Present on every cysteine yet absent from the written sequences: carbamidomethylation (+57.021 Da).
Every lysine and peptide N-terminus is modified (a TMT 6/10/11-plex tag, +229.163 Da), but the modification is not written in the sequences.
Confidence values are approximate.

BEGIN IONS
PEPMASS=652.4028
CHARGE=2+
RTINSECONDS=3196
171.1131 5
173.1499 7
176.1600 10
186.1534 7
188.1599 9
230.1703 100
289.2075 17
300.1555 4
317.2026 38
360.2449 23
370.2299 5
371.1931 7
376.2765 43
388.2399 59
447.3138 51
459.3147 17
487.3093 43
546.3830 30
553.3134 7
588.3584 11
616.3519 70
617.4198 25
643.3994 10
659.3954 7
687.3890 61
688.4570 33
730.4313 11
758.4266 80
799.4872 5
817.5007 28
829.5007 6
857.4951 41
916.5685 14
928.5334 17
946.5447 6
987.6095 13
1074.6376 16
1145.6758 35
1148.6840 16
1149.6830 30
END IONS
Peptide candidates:
1. SAVEAAVAK: very high, 99%
Calculated monoisotopic mass: 1302.7913 Da; Matched intensity: 86%; Source protein: Hydroxysteroid dehydrogenase-like protein 2 (Hsdl2, Q9VB10); Residues: 82-90; Species: Drosophila melanogaster; Order taken from the database: none
Assigned peaks: int(AV) 171.1131, tag ion 230.1703, a1 289.2075, int(AVE) 300.1555, b1 317.2026, a2 360.2449, b2-H2O 370.2299, int(AVEA) 371.1931, y1 376.2765, b2 388.2399, y2 447.3138, a3 459.3147, b3 487.3093, y3 546.3830, a4 588.3584, b4 616.3519, y4 617.4198, parent-H2O 2+ 643.3994, a5 659.3954, b5 687.3890, y5 688.4570, a6 730.4313, b6 758.4266, y6-H2O 799.4872, y6 817.5007, a7 829.5007, b7 857.4951, y7 916.5685, b8 928.5334, y8 987.6095

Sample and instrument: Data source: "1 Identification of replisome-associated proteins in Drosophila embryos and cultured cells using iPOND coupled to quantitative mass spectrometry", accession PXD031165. Derived from Drosophila melanogaster. The sample: extract: iPOND streptavidin pull-down of EdU-labelled nascent chromatin; multiplexed conditions: EdU pulse and thymidine chase replicates. Protein digestion was performed with trypsin. Fragmented by HCD.